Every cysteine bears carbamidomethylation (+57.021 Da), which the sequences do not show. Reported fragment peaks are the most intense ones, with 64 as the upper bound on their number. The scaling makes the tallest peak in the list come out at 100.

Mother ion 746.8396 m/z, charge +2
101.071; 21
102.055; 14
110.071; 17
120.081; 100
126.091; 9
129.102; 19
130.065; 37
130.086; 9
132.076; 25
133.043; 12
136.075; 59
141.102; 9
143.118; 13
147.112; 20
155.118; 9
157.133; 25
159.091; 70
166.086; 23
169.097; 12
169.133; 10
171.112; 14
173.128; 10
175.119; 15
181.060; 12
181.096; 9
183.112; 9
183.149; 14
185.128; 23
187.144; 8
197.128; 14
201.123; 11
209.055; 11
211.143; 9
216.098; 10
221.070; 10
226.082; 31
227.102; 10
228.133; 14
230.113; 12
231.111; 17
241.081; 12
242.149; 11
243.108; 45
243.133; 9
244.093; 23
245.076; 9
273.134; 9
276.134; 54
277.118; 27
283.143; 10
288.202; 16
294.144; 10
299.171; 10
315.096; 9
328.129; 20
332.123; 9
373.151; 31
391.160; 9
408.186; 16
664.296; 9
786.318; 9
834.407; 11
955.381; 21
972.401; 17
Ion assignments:
m/z 166.09: y1 +F
m/z 294.14: y2 +Q
m/z 408.19: y3 +N
m/z 185.13: b2 +IA
m/z 299.17: b3 +N
m/z 786.32: b7
m/z 972.40: b8 +W
m/z 276.13: y2-H2O
m/z 277.12: y2-NH3
m/z 391.16: y3-NH3
m/z 955.38: b8-NH3
m/z 157.13: a2
m/z 101.07: imm. Q
m/z 102.06: imm. E
m/z 120.08: imm. F
m/z 159.09: imm. W
Leading candidate: IANEEDNWINQF
Certainty: 99%
Cleavages seen: 7 of 11 | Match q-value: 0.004 | Protein match: Choline O-acetyltransferase (bma-cha-1, A0A0H5SEW5) | Location: 101-112

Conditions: The sample comes from Brugia malayi. enzyme=trypsin. Spectra from Q Exactive, fragmentation method HCD.